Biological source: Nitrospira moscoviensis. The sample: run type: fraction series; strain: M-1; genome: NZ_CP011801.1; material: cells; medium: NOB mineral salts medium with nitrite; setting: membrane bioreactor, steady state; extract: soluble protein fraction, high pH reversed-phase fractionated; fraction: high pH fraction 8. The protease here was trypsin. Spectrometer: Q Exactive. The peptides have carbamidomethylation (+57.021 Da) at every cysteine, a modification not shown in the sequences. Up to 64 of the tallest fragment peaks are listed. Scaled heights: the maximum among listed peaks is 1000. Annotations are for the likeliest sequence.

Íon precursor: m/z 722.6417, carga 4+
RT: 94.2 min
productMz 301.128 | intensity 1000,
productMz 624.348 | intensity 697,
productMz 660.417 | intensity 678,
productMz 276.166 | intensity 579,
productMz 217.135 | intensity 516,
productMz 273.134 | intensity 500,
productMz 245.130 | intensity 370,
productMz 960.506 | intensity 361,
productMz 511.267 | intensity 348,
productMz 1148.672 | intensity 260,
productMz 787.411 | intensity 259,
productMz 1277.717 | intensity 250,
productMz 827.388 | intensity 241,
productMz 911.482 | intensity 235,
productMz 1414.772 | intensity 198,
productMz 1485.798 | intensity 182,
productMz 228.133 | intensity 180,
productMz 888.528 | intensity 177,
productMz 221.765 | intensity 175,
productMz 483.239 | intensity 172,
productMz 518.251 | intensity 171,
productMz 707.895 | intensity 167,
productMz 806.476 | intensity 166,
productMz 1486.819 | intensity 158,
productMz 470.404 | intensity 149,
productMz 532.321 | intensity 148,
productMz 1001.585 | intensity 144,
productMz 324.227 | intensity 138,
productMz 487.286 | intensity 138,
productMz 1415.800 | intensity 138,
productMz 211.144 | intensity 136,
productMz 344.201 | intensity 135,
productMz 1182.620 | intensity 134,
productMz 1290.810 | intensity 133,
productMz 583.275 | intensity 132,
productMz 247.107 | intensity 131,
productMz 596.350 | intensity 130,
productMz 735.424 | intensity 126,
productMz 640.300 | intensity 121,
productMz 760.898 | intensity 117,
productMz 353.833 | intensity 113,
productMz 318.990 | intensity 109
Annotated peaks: 660.417 y5 | 888.528 y7 +LD | 1148.672 y9 +FI | 1277.717 y10 +E | 1414.772 y11 +H | 707.895 y11^2 | 1485.798 y12 +A | 301.128 b2 +HY | 511.267 b4 +PI | 624.348 b5 +L | 787.411 b6 +Y | 273.134 a2 | 596.350 a5 | 211.144 internal PI | 324.227 internal PIL | 487.286 internal YPIL
Possible sequences:
* HYPILYTGTSGLVAHEFILDLRPFK: 0.90
Elemental formula: C138H207N33O35
Precursor error: -1.9 ppm
Share of listed intensity explained: 51%
Backbone bonds with an ion: 10 of 24
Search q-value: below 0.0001
Source protein: Glycine dehydrogenase (decarboxylating) (gcvP, A0A0K2G6R6)
Position in protein: 800-824
Taxon: Nitrospira moscoviensis
Order not shown by the fragments: H1-Y2, P3-I4, T7-V13, F17-I18, L19-D20, L21-K25